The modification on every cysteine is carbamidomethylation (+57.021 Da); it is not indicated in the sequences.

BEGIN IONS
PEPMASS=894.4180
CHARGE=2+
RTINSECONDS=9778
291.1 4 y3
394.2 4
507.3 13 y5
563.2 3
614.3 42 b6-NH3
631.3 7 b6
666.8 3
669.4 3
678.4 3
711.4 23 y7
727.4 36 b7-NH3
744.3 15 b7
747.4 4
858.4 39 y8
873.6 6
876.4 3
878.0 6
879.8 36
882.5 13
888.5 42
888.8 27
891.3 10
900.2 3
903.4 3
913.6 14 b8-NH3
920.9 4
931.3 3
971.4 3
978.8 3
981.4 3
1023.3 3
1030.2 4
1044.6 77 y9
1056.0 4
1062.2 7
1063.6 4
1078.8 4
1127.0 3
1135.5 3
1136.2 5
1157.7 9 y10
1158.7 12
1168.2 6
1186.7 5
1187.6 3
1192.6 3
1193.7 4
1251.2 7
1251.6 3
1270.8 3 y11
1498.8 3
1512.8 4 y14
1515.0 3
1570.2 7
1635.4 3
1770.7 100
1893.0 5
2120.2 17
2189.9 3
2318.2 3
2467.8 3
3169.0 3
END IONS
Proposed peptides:
- QFGANLIWFGFSESGK, 99%
Modified residues: none | Calculated monoisotopic mass: 1786.8679 Da | Matched intensity: 41% | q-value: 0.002 | From protein: Electron transfer flavoprotein subunit alpha (BamP, A0A975BSN3) | Position in protein: 83-98 | Taxon: Desulfonema magnum | Residues the ladder does not order: Q1-F2, G3-N5, G10-F11, S12-E13, S14-K16

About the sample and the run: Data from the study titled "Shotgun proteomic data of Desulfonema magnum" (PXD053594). Sample organism: Desulfonema magnum str. Montpellier. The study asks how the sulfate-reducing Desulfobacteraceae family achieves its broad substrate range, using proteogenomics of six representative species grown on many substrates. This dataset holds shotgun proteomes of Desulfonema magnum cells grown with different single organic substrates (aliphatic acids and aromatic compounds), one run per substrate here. Sample conditions: material: cells; medium: p-cresol; extract: whole-cell lysate, in-solution tryptic digest (shotgun). Peptides were produced with trypsin as the protease. What were the spectra measured on? Bruker Daltonics amaZon series. Fragments were measured at unit resolution, so match them within 0.5 m/z.